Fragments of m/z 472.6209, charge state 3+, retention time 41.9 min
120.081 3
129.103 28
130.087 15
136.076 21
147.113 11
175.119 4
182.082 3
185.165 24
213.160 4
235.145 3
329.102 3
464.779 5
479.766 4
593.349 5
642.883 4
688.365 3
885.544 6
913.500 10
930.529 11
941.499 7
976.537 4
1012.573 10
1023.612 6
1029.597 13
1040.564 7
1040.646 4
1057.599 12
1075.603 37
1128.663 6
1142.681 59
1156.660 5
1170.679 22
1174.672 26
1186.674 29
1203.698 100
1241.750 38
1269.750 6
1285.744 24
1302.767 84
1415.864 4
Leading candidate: LVYQSRRGPLVK
Probability correct: 99%
Modified residues: none
Formula: C64H110N20O16
Intensity explained: 76%
Bond coverage: 5 of 11
Source protein: Galectin-3-binding protein (LGALS3BP, Q08380)
Residues whose order the peaks leave open: Y3-P9
Marked peaks: y10 (1203.698), y11 (1302.767), a10 (1142.681), a11 (1241.750), y10-NH3 (1186.674), y1-H2O (129.103), y11-NH3 (1285.744), a2 (185.165), b10 (1170.679), imm(Y) (136.076), y1-NH3 (130.087), a9 (1029.597), b9 (1057.599), y1 (147.113), b9-NH3 (1040.564), y9-NH3 (1023.612), b11 (1269.750), y10-H2O^2+ (593.349), b2 (213.160), y11-H2O^2+ (642.883)

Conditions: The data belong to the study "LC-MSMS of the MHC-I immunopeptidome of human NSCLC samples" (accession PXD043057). Material from Homo sapiens was analysed. Experimental condition: material: lung tumor tissue; clinical group: non-small cell lung carcinoma; extract: MHC class I immunoprecipitation (W6/32), eluted peptides. The peptides went into the measurement without being digested by a protease. The data come from orbitrap.